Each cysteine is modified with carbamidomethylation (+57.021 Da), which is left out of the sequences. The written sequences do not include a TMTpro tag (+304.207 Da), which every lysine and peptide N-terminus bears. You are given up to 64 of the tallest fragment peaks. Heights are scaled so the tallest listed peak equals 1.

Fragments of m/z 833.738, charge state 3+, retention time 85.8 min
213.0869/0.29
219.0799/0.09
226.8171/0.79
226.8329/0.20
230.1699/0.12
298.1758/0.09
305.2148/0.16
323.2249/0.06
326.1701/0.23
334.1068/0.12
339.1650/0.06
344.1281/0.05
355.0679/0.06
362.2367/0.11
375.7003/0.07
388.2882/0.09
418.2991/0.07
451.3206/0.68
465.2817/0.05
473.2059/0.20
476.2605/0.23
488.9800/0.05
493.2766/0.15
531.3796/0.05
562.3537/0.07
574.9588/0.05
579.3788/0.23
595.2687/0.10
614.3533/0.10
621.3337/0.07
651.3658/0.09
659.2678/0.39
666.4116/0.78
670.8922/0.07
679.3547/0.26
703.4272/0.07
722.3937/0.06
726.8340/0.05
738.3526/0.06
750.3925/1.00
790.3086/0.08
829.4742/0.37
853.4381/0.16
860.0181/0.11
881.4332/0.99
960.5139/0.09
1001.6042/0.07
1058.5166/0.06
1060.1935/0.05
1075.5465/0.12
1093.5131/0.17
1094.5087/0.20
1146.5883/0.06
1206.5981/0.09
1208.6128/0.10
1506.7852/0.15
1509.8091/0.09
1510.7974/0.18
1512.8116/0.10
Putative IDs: {"GMWAMPDLM(+15.99)ADMYSQK": "99%"}
Monoisotopic mass: 2498.1963 Da
Backbone bonds with an ion: 14 of 15
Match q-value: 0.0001
Ion assignments: 750.39 is b4, 881.43 is b5, 666.41 is y3, 451.32 is y1, 659.27 is int(PDLM(+15.99)AD), 829.47 is y4, 213.09 is int(PD), 679.35 is b3, 579.38 is y2, 326.17 is int(PDL), 473.21 is int(PDLM(+15.99)), 1094.51 is b7 isotope, 1093.51 is b7, 305.21 is tag ion, 853.44 is a5, 493.28 is b2, 1075.55 is y6, 334.11 is int(M(+15.99)AD), 362.24 is b1, 960.51 is y5, 219.08 is int(M(+15.99)A), 1206.60 is b8, 651.37 is a3, 562.35 is y2-NH3, 1058.52 is y6-NH3, 1146.59 is y7, 722.39 is a4, 344.13 is int(MPD), 465.28 is a2

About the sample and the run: Protease for the digest: trypsin. Instrument: Orbitrap Fusion Lumos.